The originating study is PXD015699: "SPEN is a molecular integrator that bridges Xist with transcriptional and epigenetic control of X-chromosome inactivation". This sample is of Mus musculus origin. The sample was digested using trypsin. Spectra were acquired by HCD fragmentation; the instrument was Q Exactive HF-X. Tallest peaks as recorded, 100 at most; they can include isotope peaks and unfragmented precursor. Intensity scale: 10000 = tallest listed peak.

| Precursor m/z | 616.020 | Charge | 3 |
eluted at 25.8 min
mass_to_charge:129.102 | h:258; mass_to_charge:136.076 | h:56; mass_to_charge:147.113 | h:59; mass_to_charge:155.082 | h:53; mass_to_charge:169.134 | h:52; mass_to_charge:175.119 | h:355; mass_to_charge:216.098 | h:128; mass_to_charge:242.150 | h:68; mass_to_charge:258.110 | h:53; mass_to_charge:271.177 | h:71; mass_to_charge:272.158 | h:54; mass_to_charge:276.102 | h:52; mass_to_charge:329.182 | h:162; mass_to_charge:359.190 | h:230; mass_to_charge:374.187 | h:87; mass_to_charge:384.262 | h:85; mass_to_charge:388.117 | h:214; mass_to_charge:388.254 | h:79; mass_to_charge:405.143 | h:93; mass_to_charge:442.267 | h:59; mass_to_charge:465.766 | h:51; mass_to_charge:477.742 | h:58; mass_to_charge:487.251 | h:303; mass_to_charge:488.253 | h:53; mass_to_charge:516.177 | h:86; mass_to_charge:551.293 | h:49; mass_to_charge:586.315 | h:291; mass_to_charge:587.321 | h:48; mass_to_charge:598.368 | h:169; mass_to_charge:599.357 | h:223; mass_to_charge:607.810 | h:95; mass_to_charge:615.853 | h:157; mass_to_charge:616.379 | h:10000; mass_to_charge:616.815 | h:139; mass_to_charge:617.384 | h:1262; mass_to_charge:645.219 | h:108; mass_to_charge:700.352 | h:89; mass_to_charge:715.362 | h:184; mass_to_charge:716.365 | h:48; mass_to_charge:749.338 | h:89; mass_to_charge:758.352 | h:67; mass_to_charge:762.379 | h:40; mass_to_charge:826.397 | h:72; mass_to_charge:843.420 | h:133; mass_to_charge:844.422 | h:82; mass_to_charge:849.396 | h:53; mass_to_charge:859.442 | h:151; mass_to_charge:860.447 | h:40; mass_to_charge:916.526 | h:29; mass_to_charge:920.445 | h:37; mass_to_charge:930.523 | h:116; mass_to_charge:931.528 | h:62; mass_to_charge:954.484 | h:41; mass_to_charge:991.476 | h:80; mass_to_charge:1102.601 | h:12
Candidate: KYKPLNTAPNTTKEIK, probability 60%
Observed mass: 1845.038 Da
Annotated peaks: {"147.113": "y1", "930.523": "y8", "465.766": "y8++", "1102.601": "y10", "916.526": "b8", "129.102": "y1-H2O", "136.076": "imm Y", "931.528": "y8 13C"}